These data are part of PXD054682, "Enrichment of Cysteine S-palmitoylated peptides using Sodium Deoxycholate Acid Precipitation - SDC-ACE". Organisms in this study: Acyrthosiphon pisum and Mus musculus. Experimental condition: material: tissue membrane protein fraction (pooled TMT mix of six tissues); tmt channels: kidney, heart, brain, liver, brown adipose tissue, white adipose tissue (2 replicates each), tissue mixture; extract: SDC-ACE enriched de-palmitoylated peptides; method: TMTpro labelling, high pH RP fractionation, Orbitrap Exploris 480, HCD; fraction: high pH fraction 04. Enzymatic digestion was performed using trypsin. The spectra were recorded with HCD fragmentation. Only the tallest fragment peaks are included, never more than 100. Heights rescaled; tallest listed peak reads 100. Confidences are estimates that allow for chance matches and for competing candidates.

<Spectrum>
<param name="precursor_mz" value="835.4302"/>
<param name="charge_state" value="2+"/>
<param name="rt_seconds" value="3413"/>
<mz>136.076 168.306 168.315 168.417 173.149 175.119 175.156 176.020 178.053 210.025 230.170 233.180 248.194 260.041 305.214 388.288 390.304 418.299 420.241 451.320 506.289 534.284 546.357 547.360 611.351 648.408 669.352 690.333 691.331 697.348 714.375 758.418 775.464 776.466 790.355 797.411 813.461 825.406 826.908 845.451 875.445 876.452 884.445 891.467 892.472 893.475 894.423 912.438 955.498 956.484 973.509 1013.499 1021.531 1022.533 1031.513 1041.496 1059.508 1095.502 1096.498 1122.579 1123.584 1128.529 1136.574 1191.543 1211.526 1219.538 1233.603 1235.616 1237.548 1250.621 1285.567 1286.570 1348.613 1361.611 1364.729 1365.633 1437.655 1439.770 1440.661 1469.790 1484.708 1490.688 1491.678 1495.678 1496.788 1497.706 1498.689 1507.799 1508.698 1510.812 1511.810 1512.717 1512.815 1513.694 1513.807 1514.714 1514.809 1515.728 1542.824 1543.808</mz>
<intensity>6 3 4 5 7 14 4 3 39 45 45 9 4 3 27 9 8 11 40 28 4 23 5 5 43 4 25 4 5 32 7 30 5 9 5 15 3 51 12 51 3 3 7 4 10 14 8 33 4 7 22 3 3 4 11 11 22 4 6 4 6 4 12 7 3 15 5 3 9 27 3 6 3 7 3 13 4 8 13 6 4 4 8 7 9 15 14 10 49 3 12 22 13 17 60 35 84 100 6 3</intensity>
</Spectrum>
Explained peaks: 451.32 = y1, 611.35 = y2, 758.42 = y3, 845.45 = y4, 973.51 = y5, 1136.57 = y6, 1250.62 = y7, 420.24 = b1, 534.28 = b2, 697.35 = b3, 825.41 = b4, 912.44 = b5, 1059.51 = b6, 1219.54 = b7, 955.50 = y5-H2O, 956.48 = y5-NH3, 894.42 = b5-H2O, 1041.50 = b6-H2O, 506.29 = a2, 669.35 = a3, 797.41 = a4, 884.45 = a5, 1031.51 = a6, 1191.54 = a7, 826.91 = precursor-NH3²⁺, 136.08 = imm Y, 305.21 = cleaved tag
Proposed sequence: [+304.2071]-DNYQSFC[+57.0215]K[+304.2071]
Chance of being right: 0.99
Elemental formula: C61[13C]14H114N14[15N]4O22S
Calculated mass: 1668.8427 Da
Error: +1.9 ppm
Matched intensity: 39%
Backbone bonds with an ion: 7 of 7
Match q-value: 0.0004
Protein match: Desmoplakin (Dsp, E9Q557)
Position in protein: 905-912
Precursor neutral mass: 1668.846 Da